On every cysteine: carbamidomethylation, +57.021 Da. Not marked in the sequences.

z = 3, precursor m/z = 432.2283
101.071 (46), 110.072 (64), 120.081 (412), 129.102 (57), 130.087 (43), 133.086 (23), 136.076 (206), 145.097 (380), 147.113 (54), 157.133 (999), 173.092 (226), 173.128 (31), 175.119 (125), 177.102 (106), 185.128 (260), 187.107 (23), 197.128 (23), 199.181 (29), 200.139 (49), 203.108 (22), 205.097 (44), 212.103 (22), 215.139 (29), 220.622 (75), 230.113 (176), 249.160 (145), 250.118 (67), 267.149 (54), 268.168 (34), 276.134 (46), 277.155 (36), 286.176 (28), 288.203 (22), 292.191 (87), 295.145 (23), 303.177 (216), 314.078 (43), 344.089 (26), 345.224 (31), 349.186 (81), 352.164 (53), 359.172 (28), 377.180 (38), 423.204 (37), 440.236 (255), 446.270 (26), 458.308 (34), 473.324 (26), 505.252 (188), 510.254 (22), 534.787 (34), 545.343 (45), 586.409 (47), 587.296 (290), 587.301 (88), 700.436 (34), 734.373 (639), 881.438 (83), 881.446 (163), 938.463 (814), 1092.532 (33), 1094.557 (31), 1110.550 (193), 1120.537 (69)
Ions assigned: 175.119 is y1 +R; 303.177 is y3 +GA; 440.236 is y4 +H; 220.622 is y4++; 587.301 is y5 +F; 734.373 is y6 +F; 881.438 is y7 +F; 938.463 is y8 +G; 505.252 is y9++ +A; 1110.550 is y10 +T; 185.128 is b2 +AI; 286.176 is b3 +T; 1092.532 is y10-H2O; 268.168 is b3-H2O; 157.133 is a2; 145.097 is internal TA-CO; 173.092 is internal TA; 177.102 is internal GF-CO; 197.128 is internal IT-H2O; 205.097 is internal GF; 212.103 is internal TAG-H2O; 215.139 is internal IT; 230.113 is internal TAG; 267.149 is internal FF-CO; 276.134 is internal AGF; 295.145 is internal FF; 352.164 is internal GFF; 377.180 is internal TAGF; 423.204 is internal AGFF; 110.072 is immonium H; 120.081 is immonium F
Top candidate: AITAGFFFHGAR
P(correct): 0.99
PTMs: none; Theoretical neutral mass: 1293.6618 Da; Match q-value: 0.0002; Observed mass: 1293.663 Da

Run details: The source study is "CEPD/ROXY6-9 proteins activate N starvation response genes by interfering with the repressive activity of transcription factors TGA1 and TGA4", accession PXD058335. Organism of origin: Arabidopsis thaliana. Recorded for this sample: strain: Col-0; material: root; treatment: biotin 150 µM, 1 h; extract: streptavidin pull-down of biotinylated proteins. The digest was prepared with trypsin. Instrument used: Q Exactive HF. Fragment peaks have been charge-reduced to 1+ wherever their charge could be determined.